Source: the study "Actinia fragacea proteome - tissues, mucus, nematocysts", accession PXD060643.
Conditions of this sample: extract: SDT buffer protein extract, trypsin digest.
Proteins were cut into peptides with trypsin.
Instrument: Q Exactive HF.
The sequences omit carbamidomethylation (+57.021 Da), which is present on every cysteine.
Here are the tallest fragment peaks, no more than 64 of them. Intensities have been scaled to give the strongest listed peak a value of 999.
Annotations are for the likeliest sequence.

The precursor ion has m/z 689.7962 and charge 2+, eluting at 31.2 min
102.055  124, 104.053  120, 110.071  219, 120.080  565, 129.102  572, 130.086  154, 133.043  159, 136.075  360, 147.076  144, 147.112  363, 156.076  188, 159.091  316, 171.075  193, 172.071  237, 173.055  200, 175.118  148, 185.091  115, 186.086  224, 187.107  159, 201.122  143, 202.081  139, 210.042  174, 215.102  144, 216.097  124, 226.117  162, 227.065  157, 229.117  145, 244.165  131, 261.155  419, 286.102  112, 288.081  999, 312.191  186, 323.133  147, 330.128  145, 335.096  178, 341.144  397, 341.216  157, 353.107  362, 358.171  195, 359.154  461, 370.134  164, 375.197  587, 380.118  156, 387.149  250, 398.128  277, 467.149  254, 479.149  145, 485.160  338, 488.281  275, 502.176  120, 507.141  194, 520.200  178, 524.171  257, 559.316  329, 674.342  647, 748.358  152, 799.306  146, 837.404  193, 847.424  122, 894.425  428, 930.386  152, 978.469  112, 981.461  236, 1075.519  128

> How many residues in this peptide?
It contains 13 residues.

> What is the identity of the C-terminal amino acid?
Lysine (K).

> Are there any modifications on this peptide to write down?
Yes. On the peptide: cyclisation to pyroglutamate on the N-terminus.

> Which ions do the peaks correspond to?
* 129.102 = y1-H2O
* 130.086 = y1-NH3
* 136.075 = Y immonium
* 147.112 = y1
* 227.065 = b2
* 261.155 = y2
* 358.171 = y3-NH3
* 370.134 = a4
* 375.197 = y3
* 380.118 = b4-H2O
* 398.128 = b4
* 467.149 = b5-H2O
* 485.160 = b5
* 488.281 = y4
* 524.171 = b6-H2O
* 559.316 = y5
* 674.342 = y6
* 837.404 = y7
* 894.425 = y8
* 981.461 = y9

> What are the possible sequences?
[Gln->pyro-Glu]-QDGNSGYDALNNK
Est. probability: 0.99

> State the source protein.
60 kDa heat shock protein, mitochondrial-like (LOC116296731, A0A6P8HZE9, Actinia tenebrosa), residues 506 to 518.

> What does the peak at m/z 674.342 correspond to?
The signal at m/z 674.342 corresponds to y6, namely the last 6 residues (DALNNK), charge 1+.

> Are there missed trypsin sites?
It has none.